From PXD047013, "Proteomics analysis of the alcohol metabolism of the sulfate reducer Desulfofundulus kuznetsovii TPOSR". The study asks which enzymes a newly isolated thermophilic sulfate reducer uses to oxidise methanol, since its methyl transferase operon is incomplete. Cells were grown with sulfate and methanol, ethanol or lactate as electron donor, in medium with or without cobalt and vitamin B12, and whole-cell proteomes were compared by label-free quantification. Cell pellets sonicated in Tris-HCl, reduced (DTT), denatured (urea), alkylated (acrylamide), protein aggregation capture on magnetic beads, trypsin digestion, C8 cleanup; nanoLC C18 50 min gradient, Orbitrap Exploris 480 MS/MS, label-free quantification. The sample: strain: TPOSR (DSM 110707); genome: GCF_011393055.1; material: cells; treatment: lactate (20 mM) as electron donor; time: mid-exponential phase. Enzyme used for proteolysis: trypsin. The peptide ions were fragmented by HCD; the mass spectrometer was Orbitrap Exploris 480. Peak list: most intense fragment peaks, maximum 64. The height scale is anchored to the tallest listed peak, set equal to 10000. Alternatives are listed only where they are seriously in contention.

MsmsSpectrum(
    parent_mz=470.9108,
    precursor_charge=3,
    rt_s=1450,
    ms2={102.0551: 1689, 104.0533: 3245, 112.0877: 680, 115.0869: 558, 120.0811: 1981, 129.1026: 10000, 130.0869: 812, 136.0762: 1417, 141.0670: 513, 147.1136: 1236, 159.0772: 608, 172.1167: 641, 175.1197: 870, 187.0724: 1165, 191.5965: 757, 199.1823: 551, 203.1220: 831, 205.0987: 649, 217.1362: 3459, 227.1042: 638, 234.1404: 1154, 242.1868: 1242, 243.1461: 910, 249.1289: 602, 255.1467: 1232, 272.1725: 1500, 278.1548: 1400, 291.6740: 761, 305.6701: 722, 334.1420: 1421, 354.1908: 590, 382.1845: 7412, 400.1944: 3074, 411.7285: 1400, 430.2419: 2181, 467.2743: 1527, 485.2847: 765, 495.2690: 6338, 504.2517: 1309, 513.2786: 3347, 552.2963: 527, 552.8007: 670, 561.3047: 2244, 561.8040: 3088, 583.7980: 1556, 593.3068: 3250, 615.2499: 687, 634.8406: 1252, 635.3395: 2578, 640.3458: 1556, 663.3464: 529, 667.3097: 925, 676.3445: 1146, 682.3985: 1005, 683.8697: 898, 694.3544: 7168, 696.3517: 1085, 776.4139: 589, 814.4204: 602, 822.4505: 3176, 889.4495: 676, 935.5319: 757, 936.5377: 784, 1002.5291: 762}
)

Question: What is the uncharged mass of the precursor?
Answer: Neutral mass: 1409.711 Da; formula: (m/z − 1.00728) × 3.

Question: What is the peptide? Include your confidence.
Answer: {"MIERYTLPEMK": 0.99}

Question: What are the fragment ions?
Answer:
y1-H2O 129.10
a2 217.14
imm M 104.05
imm E 102.06
y9^2 583.80
y10^2 640.35
imm Y 136.08
y2 278.15
y4 504.25
y1 147.11
y1-NH3 130.09
imm R-NH3 112.09